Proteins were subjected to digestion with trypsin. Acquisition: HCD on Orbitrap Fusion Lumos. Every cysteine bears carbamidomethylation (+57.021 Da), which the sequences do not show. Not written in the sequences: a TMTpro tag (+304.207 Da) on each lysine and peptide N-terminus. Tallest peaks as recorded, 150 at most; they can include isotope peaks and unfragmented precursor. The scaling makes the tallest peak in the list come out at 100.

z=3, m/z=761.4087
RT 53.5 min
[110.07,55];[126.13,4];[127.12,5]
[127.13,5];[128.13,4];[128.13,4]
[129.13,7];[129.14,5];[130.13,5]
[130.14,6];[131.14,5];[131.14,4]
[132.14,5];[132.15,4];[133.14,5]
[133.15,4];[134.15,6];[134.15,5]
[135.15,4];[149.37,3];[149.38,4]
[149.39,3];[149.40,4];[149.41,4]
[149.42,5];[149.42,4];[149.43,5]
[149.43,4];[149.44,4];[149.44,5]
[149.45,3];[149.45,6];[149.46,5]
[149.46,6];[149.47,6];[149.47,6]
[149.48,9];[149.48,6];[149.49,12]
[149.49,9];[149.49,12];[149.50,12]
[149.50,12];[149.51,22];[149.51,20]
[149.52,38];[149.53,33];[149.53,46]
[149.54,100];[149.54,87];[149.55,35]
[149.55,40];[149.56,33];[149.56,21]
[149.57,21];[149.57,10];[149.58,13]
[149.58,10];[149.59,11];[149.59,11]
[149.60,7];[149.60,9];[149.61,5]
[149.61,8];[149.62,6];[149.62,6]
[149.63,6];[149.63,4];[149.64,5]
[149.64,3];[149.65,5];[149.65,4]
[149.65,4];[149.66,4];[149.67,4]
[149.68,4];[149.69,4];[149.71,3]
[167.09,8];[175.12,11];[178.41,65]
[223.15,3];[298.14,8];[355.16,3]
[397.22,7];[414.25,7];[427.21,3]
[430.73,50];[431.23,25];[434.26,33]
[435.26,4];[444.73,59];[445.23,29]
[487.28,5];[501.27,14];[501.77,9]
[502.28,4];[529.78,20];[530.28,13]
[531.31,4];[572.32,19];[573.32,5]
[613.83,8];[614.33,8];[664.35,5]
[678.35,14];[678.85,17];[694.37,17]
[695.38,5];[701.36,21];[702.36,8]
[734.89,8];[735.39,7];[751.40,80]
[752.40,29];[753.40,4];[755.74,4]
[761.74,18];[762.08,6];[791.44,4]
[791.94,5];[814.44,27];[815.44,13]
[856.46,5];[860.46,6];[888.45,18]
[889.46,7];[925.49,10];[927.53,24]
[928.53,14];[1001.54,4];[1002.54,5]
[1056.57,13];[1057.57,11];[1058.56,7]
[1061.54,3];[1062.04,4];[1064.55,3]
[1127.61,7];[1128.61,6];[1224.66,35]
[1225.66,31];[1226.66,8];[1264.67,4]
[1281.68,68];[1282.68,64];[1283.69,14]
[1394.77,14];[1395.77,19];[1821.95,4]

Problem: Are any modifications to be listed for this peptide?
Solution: Modifications to report: none.

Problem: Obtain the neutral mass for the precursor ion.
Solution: From (m/z − 1.00728) × 3 we get 2281.204 Da.

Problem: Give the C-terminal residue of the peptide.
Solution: R, that is, arginine.

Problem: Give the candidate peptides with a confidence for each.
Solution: EPYGHLGPAELLEASPAAR 0.99

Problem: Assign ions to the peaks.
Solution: immonium H = 110.07, tag reporter = 126.13, tag reporter = 127.12, tag reporter = 127.13, tag reporter = 128.13, tag reporter = 128.13, tag reporter = 129.13, tag reporter = 129.14, tag reporter = 130.13, tag reporter = 130.14, tag reporter = 131.14, tag reporter = 131.14, tag reporter = 132.14, tag reporter = 132.15, tag reporter = 133.14, tag reporter = 133.15, tag reporter = 134.15, tag reporter = 134.15, tag reporter = 135.15, y1 = 175.12, internal-PAE = 298.14, internal-GPAE = 355.16, y4-NH3 = 397.22, y4 = 414.25, b1 = 434.26, b1 isotope = 435.26, b5++ = 444.73, b5++ isotope = 445.23, y5 = 501.27, y5 isotope = 502.28, b7++ = 529.78, y16+++ = 530.28, b2 = 531.31, y6 = 572.32, y6 isotope = 573.32, b9++ = 613.83, b9++ isotope = 614.33, b10++ = 678.35, b10++ isotope = 678.85, b3 = 694.37, b3 isotope = 695.38, y7 = 701.36, y7 isotope = 702.36, b11++ = 734.89, b11++ isotope = 735.39, b4 = 751.40, b4 isotope = 752.40, b4 2nd isotope = 753.40, precursor-NH3+++ = 755.74, b12++ = 791.44, b12++ isotope = 791.94, y8 = 814.44, y8 isotope = 815.44, a5 = 860.46, b5 = 888.45, b5 isotope = 889.46, y9 = 927.53, y9 isotope = 928.53, b6 = 1001.54, b6 isotope = 1002.54, y10 = 1056.57, y10 isotope = 1057.57, y11 = 1127.61, y11 isotope = 1128.61, y12 = 1224.66, y12 isotope = 1225.66, y12 2nd isotope = 1226.66, y13 = 1281.68, y13 isotope = 1282.68, y13 2nd isotope = 1283.69, y14 = 1394.77, y14 isotope = 1395.77